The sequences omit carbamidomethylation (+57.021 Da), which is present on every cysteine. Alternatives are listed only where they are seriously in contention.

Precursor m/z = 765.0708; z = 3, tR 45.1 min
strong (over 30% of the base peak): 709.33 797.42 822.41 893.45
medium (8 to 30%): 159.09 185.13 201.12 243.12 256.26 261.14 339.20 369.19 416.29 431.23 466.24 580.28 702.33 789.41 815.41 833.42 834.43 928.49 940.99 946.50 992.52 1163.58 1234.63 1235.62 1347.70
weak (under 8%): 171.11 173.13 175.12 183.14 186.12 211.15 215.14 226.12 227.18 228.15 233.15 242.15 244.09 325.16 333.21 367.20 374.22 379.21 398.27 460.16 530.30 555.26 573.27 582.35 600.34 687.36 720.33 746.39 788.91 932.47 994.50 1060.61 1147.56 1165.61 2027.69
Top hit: ISWADLFILAGNVALENSGFR (high)
Modifications: none; Precursor error: +0.1 ppm; Explained intensity: 59%; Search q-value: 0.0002; Taxon: Escherichia coli; Measured neutral mass: 2292.191 Da
Annotation: y1 175.12 | y3 379.21 | y4 466.24 | y5 580.28 | y6 709.33 | y7 822.41 | y8 893.45 | y9 992.52 | y11 1163.58 | y12 1234.63 | y13 1347.70 | b2 201.12 | b5 573.27 | b7 833.42 | b8 946.50 | b3-H2O 369.19 | b5-H2O 555.26 | b7-H2O 815.41 | b8-H2O 928.49 | a2 173.13 | internal VA 171.11 | internal LA 185.13 | internal IL 227.18 | internal LAG 242.15 | internal EN 244.09 | Imm-W 159.09

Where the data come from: The sample originates from Escherichia coli. The enzyme used for digestion was trypsin. The experiment used Q Exactive HF as its mass spectrometer.